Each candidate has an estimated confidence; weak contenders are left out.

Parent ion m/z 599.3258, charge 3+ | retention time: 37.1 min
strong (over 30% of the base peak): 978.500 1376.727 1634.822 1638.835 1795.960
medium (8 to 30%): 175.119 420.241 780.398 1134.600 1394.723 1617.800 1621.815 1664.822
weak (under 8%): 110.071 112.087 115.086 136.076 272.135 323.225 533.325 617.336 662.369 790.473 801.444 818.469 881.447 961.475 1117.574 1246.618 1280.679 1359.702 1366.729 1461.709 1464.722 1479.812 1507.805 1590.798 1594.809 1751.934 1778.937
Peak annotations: 112.087 is imm. R-NH3, 136.076 is imm. Y, 175.119 is y1, 272.135 is y2-NH3, 420.241 is b1, 533.325 is b2, 617.336 is y5, 662.369 is b3, 780.398 is y6, 790.473 is a4, 801.444 is b4-NH3, 818.469 is b4, 881.447 is y7, 961.475 is y8-NH3, 978.500 is y8, 1117.574 is y9-NH3, 1134.600 is y9, 1246.618 is y10-NH3, 1280.679 is b8, 1359.702 is y11-NH3, 1366.729 is a9, 1376.727 is y11, 1394.723 is b9, 1479.812 is a10, 1507.805 is b10, 1795.960 is prec
Proposed sequence: [TMTpro]-DIERPTYTNLNR
P(correct): 0.99
Modified residues: a TMTpro tag on the N-terminus
Chemical formula: C71[13C]7H127N21[15N]2O25
Calculated monoisotopic mass: 1794.9549 Da
Share of listed intensity explained: 55%
Bonds covered: 11 of 11
Precursor neutral mass: 1794.956 Da
Stretches of unproven order: none

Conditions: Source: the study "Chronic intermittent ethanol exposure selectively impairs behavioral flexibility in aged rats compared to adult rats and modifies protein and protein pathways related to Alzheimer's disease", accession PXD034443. Sampled organism(s): Rattus norvegicus. Conditions of this sample: material: hippocampus; time: aged (70 weeks old at start); tmt mix: ethanol gavage and water gavage rats; fraction: 18. Digested with trypsin. The instrument used was Q Exactive HF.